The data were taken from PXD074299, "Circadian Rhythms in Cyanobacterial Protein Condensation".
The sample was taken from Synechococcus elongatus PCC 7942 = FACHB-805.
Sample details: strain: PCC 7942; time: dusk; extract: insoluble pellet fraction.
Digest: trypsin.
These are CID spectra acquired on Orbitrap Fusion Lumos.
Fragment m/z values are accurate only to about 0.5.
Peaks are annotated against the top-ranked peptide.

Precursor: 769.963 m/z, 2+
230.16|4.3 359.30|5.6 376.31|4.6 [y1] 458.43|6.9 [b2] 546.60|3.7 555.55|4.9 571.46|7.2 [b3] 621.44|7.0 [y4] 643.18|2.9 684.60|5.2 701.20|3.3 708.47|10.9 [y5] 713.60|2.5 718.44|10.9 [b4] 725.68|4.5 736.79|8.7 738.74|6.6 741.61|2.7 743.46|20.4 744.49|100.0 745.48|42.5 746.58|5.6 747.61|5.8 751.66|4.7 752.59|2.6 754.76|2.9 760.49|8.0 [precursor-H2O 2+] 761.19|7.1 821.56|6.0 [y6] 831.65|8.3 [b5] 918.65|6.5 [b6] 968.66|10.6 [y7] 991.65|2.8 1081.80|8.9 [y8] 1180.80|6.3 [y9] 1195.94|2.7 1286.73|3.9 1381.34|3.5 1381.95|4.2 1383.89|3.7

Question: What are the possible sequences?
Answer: (tmt)-EVLFLSGSTK(tmt) (confidence 99%)

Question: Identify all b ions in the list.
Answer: b2, b3, b4, b5 and b6.

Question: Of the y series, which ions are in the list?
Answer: y1, y4, y5, y6, y7, y8 and y9.

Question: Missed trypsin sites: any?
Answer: No missed cleavages.